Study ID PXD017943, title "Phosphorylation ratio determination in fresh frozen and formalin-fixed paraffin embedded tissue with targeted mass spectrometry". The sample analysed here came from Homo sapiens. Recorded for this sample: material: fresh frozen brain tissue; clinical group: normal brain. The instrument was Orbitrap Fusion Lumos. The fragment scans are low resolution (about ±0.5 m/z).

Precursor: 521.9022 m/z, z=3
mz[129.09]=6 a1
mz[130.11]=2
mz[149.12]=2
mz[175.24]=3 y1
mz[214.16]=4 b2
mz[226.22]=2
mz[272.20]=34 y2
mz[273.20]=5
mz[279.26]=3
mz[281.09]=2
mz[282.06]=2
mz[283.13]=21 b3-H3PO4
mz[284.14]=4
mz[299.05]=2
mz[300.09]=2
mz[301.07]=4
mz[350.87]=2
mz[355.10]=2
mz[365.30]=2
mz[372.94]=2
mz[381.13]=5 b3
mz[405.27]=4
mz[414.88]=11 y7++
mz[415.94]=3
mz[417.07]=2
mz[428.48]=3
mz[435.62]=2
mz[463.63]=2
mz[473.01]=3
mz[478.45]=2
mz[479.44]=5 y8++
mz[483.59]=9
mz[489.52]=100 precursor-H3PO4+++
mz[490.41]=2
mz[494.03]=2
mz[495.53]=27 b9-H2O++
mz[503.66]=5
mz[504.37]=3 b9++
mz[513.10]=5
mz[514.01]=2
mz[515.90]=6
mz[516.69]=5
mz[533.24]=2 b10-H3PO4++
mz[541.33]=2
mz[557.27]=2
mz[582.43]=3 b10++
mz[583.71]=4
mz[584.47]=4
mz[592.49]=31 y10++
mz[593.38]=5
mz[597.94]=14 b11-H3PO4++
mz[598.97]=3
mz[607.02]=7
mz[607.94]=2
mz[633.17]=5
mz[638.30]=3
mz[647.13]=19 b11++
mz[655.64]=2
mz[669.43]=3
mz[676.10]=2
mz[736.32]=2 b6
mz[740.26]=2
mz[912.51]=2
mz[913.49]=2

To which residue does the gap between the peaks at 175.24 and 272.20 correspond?
Peak-to-peak difference 96.96; matches proline (P), residue mass 97.05.

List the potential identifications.
RGS[Phospho]PEEAAEREPR 0.99